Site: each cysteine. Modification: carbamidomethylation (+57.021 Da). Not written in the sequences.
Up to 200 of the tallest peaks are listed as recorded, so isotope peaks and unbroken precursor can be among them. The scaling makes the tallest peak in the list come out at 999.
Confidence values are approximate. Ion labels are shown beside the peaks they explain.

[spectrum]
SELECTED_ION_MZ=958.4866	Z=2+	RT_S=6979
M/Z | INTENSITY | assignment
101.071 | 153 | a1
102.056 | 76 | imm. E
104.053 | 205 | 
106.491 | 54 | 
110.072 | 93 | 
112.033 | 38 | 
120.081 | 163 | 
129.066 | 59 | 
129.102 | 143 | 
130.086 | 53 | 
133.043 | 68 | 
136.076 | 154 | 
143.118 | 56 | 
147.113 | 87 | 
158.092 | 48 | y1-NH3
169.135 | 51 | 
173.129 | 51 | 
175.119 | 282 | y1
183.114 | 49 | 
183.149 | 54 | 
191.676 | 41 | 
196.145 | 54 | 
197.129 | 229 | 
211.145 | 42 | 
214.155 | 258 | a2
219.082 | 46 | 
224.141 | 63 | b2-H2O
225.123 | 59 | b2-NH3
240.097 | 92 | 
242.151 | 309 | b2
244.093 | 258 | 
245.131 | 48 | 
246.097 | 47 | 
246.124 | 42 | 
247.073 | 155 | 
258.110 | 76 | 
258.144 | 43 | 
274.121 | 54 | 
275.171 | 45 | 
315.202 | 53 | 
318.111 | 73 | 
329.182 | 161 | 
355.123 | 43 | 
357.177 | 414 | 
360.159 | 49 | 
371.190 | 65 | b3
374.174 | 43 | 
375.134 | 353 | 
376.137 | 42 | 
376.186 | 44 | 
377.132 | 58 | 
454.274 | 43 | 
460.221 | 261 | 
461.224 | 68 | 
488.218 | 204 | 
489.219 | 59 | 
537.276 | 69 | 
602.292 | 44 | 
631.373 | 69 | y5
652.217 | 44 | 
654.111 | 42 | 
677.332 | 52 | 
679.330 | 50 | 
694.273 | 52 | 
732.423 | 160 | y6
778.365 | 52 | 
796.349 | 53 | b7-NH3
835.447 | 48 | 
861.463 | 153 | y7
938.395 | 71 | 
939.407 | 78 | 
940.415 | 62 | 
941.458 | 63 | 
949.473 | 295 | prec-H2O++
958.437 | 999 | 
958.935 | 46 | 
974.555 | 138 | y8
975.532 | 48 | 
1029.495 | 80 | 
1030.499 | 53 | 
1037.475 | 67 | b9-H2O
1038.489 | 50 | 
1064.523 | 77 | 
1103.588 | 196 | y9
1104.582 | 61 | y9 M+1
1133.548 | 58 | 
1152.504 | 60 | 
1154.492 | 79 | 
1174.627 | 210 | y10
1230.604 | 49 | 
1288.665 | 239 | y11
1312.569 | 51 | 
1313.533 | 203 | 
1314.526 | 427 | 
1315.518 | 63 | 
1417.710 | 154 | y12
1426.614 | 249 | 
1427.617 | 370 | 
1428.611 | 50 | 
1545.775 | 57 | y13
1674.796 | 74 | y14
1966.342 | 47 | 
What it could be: {"QLEQENAELETTLLER": "99%"}
Modifications: none
Monoisotopic mass: 1914.9535 Da
Intensity explained: 28%
Backbone bonds with an ion: 11 of 15
Source protein: Keratin, type I cuticular Ha7 (KRT37, O76014)
Location: 124-139
Residues whose order the peaks leave open: Q1-L2, T12-E15
Another precursor seems to contribute: MDAGIICDVCTCELQK (2+, m/z 956.92): y1 147.113, b2 247.073, y2 275.171, b3 318.111, b4 375.134, b5 488.218, y9 1152.504

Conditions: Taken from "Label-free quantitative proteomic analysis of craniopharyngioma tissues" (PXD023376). The sample was sourced from Homo sapiens. Sample details: material: tumor tissue; clinical group: adamantinomatous craniopharyngioma. Digest: trypsin. The spectra come from Q Exactive Plus, and fragmentation was by HCD.